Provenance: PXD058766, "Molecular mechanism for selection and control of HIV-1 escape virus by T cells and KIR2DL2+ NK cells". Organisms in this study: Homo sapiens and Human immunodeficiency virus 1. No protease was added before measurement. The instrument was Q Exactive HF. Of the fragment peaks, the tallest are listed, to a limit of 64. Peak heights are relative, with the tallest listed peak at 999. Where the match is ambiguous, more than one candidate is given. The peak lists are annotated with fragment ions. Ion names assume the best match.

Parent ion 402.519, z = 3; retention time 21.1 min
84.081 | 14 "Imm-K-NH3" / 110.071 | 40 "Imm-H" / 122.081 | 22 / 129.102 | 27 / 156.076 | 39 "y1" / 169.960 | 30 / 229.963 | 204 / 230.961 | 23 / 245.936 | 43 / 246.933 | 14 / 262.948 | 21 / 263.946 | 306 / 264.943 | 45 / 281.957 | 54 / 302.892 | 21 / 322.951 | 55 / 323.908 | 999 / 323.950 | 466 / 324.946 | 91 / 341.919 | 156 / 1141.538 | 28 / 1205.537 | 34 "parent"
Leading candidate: MSKDKANM(ox)QH, about even, 40%; else M(ox)SKDKANMQH, less likely, 20%
The site of the modification is ambiguous.